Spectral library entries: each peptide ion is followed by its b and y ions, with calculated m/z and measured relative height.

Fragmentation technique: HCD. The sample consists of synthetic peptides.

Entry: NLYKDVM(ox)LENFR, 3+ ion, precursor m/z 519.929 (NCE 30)
#1 175.119; I=18 "y1"
#2 228.134; I=20 "b2"
#3 322.187; I=4 "y2"
#4 339.682; I=5 "y5^2"
#5 391.198; I=4 "b3"
#6 413.200; I=5 "y6^2"
#7 436.230; I=51 "y3"
#8 565.273; I=56 "y4"
#9 584.295; I=37 "y9^2"
#10 634.320; I=24 "b5"
#11 665.827; I=100 "y10^2"
#12 678.357; I=83 "y5"
#13 722.369; I=7 "y11^2"
#14 733.388; I=6 "b6"
#15 825.392; I=22 "y6"
#16 880.423; I=5 "b7"
#17 924.461; I=13 "y7"
#18 1039.488; I=33 "y8"

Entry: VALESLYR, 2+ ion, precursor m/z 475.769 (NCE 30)
#1 171.113; I=50 "b2"
#2 175.119; I=12 "y1"
#3 284.197; I=6 "b3"
#4 338.182; I=8 "y2"
#5 390.716; I=4 "y6^2"
#6 451.266; I=7 "y3"
#7 538.298; I=67 "y4"
#8 667.341; I=72 "y5"
#9 780.425; I=100 "y6"
#10 851.462; I=54 "y7"

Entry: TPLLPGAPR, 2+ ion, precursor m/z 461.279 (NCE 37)
#1 175.119; I=2 "y1"
#2 199.108; I=15 "b2"
#3 249.145; I=8 "y5^2"
#4 272.172; I=4 "y2"
#5 312.192; I=26 "b3"
#6 343.209; I=1 "y3"
#7 400.230; I=6 "y4"
#8 425.276; I=3 "b4"
#9 497.283; I=100 "y5"
#10 610.367; I=16 "y6"
#11 723.451; I=12 "y7"
#12 820.504; I=2 "y8"

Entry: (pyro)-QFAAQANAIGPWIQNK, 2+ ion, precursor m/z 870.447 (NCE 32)
#1 147.113; I=12 "y1"
#2 259.108; I=4 "b2"
#3 261.156; I=25 "y2"
#4 330.145; I=92 "b3"
#5 389.214; I=35 "y3"
#6 401.182; I=70 "b4"
#7 502.298; I=27 "y4"
#8 529.241; I=37 "b5"
#9 600.278; I=45 "b6"
#10 688.378; I=5 "y5"
#11 714.321; I=8 "b7"
#12 785.358; I=89 "b8"
#13 842.452; I=100 "y7"
#14 955.536; I=32 "y8"
#15 1026.573; I=14 "y9"
#16 1140.616; I=17 "y10"
#17 1211.653; I=22 "y11"
#18 1339.712; I=3 "y12"

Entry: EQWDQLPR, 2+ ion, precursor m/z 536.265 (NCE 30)
#1 175.119; I=9 "y1"
#2 258.108; I=21 "b2"
#3 272.172; I=63 "y2"
#4 385.256; I=24 "y3"
#5 407.714; I=7 "y6^2"
#6 513.314; I=35 "y4"
#7 628.341; I=62 "y5"
#8 814.421; I=100 "y6"

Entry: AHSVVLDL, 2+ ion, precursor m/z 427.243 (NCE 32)
#1 132.102; I=100 "y1"
#2 209.103; I=47 "b2"
#3 247.129; I=52 "y2"
#4 296.135; I=28 "b3"
#5 395.204; I=33 "b4"
#6 494.272; I=59 "b5"
#7 607.356; I=15 "b6"
#8 722.383; I=17 "b7"

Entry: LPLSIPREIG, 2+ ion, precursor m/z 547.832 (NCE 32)
#1 211.144; I=35 "b2"
#2 324.228; I=5 "b3"
#3 411.260; I=7 "b4"
#4 453.774; I=5 "b8^2"
#5 474.267; I=2 "y4"
#6 491.290; I=45 "y9^2"
#7 510.316; I=1 "b9^2"
#8 571.320; I=57 "y5"
#9 684.404; I=15 "y6"
#10 771.436; I=100 "y7"
#11 884.520; I=65 "y8"
#12 906.541; I=1 "b8"
#13 981.573; I=18 "y9"

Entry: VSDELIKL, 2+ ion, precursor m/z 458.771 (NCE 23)
#1 132.102; I=9 "y1"
#2 187.108; I=33 "b2"
#3 260.197; I=28 "y2"
#4 302.135; I=4 "b3"
#5 365.721; I=1 "y6^2"
#6 373.281; I=9 "y3"
#7 393.224; I=2 "b7^2"
#8 409.237; I=2 "y7^2"
#9 431.177; I=4 "b4"
#10 486.365; I=9 "y4"
#11 544.261; I=14 "b5"
#12 615.408; I=10 "y5"
#13 657.345; I=15 "b6"
#14 730.435; I=63 "y6"
#15 785.440; I=4 "b7"
#16 817.467; I=100 "y7"

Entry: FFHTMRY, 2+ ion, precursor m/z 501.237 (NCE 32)
#1 182.081; I=36 "y1"
#2 338.182; I=12 "y2"
#3 354.168; I=99 "y5^2"
#4 410.700; I=4 "b6^2"
#5 427.703; I=24 "y6^2"
#6 432.203; I=15 "b3"
#7 469.223; I=18 "y3"
#8 570.270; I=100 "y4"
#9 707.329; I=90 "y5"
#10 854.398; I=13 "y6"